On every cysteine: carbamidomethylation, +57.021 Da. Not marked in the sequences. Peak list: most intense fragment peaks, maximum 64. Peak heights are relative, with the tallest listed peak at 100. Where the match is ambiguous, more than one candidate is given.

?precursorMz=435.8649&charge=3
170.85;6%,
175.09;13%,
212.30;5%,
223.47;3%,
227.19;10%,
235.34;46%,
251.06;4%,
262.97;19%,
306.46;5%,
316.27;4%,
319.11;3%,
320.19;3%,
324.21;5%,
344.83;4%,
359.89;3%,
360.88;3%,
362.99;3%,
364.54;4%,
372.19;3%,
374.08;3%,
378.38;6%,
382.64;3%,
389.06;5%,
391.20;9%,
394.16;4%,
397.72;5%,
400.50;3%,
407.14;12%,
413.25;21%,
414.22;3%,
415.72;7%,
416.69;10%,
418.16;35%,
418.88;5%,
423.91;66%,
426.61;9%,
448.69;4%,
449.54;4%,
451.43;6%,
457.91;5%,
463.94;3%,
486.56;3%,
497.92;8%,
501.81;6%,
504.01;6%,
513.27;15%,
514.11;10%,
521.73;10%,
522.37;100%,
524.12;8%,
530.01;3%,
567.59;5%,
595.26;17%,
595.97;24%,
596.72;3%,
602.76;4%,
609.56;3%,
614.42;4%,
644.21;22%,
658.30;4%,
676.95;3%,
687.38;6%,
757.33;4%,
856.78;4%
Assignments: 175.09 y1, 524.12 y4, 320.19 y5(2+), 522.37 y8(2+), 595.97 y9(2+), 262.97 b2, 513.27 y8-18(2+), 374.08 b3-18
ID: DFEKFDTM[+15.9949]TR
Confidence in the match: secure
Modified residues: oxidation on M8
Elemental formula: C56H84N14O20S
Error: +1.7 ppm
Intensity explained: 29%
Cleavages seen: 5 of 9
Protein match: DEAD-box ATP-dependent RNA helicase CshA (cshA, A0A2T5IF61)
Position in protein: 223-232
Taxon: Trichococcus patagoniensis
Residues the ladder does not order: E3-F5, T7-T9

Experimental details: Derived from Trichococcus patagoniensis. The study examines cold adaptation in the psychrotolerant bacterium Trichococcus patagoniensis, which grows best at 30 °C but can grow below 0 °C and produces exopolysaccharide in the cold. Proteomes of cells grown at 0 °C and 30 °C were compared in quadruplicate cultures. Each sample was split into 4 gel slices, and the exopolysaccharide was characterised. Recorded for this sample: strain: DSM 18806T; material: cells; treatment: growth at 0 °C; extract: French press lysate, in-gel tryptic digest; fraction: gel slice b. The digest was prepared with trypsin. The mass spectrometer used was LTQ Orbitrap, with CID as the fragmentation method. Fragment tolerance: 0.5 m/z.